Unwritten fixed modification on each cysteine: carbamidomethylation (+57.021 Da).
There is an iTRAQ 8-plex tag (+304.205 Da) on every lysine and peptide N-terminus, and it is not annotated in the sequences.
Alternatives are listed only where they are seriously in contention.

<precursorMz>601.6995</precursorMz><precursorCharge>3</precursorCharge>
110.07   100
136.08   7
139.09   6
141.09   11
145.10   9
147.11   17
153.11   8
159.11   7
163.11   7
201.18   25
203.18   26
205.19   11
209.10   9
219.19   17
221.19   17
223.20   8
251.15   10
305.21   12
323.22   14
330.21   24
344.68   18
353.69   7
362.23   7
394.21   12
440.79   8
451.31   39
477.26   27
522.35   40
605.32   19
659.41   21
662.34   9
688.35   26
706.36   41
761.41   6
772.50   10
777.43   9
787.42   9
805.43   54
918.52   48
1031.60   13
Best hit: GDQTVLILHAK
Reliability: 99%
PTMs: only the fixed ones; Monoisotopic mass: 1802.0875 Da; Precursor error: -6.0 ppm; Matched intensity: 67%; Protein match: Recombining binding protein suppressor of hairless (RBPJ, A0A452FLR3); Protein positions: 57-67; Protein's organism: Capra hircus
Fragment annotation: 110.07 -> imm H, 209.10 -> int. HA, 251.15 -> int. LH, 305.21 -> intact tag, 330.21 -> y3++, 362.23 -> b1+, 451.31 -> y1+, 477.26 -> b2+, 522.35 -> y2+, 605.32 -> b3+, 659.41 -> y3+, 688.35 -> b4-H2O+, 706.36 -> b4+, 772.50 -> y4+, 777.43 -> a5+, 787.42 -> b5-H2O+, 805.43 -> b5+, 918.52 -> b6+, 1031.60 -> b7+

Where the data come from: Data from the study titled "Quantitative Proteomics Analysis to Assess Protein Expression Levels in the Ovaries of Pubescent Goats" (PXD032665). Species sampled: Capra hircus. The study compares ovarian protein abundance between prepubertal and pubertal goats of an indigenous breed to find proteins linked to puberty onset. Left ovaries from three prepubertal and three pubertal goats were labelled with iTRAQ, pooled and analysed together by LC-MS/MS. The sample: strain: Anhui white goat; material: ovary; itraq mix: prepubertal and pubertal ovaries. Digestion was done with trypsin. What were the spectra measured on? Q Exactive HF.